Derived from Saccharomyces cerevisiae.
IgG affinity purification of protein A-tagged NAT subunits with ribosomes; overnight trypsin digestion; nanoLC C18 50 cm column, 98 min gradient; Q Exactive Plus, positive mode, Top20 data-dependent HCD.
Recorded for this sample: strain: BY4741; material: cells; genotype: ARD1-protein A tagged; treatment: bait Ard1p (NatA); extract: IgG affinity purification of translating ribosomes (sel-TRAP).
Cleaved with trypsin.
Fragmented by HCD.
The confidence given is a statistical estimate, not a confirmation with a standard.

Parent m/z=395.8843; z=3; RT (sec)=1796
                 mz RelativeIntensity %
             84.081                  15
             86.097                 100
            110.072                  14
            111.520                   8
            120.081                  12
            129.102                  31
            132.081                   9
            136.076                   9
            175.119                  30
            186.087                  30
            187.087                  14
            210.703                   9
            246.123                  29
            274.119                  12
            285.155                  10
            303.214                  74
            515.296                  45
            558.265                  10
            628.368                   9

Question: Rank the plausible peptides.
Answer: SWANVIPDKR (99%)

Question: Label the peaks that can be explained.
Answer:
y1 +R	175.119
y2 +K	303.214
y4 +PD	515.296
y5 +I	628.368
b2 +SW	274.119
b5 +ANV	558.265
a2	246.123
int AN	186.087
int ANV	285.155
imm(K-NH3)	84.081
imm(L/I)	86.097

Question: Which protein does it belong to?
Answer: Glutamate synthase [NADH] (GLT1, Q12680), residues 33 to 42.

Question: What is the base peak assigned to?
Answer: Ion: imm(L/I). m/z: 86.097. Corresponds to the immonium ion of leucine or isoleucine.